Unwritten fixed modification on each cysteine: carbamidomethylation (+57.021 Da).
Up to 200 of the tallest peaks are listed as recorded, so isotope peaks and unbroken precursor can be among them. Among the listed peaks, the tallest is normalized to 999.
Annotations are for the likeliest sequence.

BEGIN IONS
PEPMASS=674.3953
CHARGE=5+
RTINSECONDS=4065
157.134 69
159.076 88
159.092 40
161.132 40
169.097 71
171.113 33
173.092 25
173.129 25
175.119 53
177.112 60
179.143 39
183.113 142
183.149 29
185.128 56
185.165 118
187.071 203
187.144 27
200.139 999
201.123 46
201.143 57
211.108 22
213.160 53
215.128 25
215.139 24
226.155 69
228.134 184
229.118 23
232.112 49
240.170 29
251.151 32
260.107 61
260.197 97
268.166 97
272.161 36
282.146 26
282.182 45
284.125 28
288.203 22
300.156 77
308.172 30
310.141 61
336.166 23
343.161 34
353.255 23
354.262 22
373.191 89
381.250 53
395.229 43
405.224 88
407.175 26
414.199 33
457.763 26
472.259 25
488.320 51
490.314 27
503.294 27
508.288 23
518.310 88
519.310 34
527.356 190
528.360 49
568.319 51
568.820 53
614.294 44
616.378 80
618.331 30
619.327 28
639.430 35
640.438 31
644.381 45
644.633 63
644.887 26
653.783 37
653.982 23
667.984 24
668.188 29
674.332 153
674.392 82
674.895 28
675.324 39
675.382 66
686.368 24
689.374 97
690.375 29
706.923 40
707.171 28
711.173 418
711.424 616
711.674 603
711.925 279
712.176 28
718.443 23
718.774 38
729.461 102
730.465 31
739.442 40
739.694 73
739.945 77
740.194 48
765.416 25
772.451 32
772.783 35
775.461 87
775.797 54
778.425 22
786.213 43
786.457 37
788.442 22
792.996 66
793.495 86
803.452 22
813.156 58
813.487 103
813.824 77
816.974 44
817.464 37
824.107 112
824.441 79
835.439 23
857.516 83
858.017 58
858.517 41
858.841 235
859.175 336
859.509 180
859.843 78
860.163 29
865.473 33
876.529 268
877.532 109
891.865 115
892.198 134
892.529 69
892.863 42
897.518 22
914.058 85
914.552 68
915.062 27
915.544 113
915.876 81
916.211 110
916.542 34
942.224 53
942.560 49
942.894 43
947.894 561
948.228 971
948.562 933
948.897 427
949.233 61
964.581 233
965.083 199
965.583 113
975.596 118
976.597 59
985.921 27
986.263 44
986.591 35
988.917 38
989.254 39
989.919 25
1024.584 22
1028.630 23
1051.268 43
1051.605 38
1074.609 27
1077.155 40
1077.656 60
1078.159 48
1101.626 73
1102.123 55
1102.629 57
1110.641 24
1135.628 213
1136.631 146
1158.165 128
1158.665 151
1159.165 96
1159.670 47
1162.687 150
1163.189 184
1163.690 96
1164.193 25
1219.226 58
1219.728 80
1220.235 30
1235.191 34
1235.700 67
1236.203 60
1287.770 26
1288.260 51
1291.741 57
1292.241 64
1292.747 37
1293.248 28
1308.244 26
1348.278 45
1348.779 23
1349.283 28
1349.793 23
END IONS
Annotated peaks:
187.14	y3^2+
200.14	a2
201.14	a2 M+1
211.11	b2-NH3
228.13	b2
260.20	y2
268.17	int PAV
282.18	int ALP
300.16	int IDA
308.17	int AVH
343.16	b3
381.25	int LPAV
405.22	int PAVH
414.20	b4
518.31	int PAVHI
519.31	int PAVHI M+1
527.36	y5
528.36	y5 M+1
674.39	precursor^5+
718.44	y19^3+
718.77	y19^3+ M+1
775.46	y21^3+
775.80	y21^3+ M+1
793.00	y14^2+
793.50	y14^2+ M+1
813.16	y22^3+
813.49	y22^3+ M+1
813.82	y22^3+ M+2
857.52	y15^2+
858.02	y15^2+ M+1
858.52	y15^2+ M+2
858.84	y23^3+
859.18	y23^3+ M+1
859.51	y23^3+ M+2
859.84	y23^3+ M+3
891.87	y24^3+
892.20	y24^3+ M+1
892.53	y24^3+ M+2
892.86	y24^3+ M+3
914.06	y16^2+
914.55	y16^2+ M+1
915.54	y25^3+
915.88	y25^3+ M+1
916.21	y25^3+ M+2
916.54	y25^3+ M+3
947.89	y26^3+
948.23	y26^3+ M+1
948.56	y26^3+ M+2
948.90	y26^3+ M+3
964.58	y17^2+
965.08	y17^2+ M+1
965.58	y17^2+ M+2
1028.63	y18^2+
1074.61	b30^3+
1077.16	y19^2+
1077.66	y19^2+ M+1
1078.16	y19^2+ M+2
1162.69	y21^2+
1163.19	y21^2+ M+1
1163.69	y21^2+ M+2
1164.19	y21^2+ M+3
1219.23	y22^2+
1219.73	y22^2+ M+1
1220.24	y22^2+ M+2
1287.77	y23^2+
1288.26	y23^2+ M+1
Top hit: NIDALPAVHIGNPKTLEFQVVRTTLLPGLLK (almost certain, 99%)
Calculated mass: 3366.9391 Da
Precursor error: +0.3 ppm
Intensity explained: 51%
Bonds covered: 19 of 30
Source protein: Phenylalanine--tRNA ligase beta subunit (beta-PheRS, Q9VCA5)
Order not fixed by the main ion series: N1-I2, G11-N12, F18-L26, P27-G28

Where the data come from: This sample is of Drosophila melanogaster origin. The sample: material: ovary; genotype: transgenic Zucchini-TurboID; treatment: bait: Zucchini-TurboID; extract: streptavidin-enriched biotinylated peptides. The proteins were cleaved with trypsin. Mass spectrometer Orbitrap Eclipse, fragmentation HCD.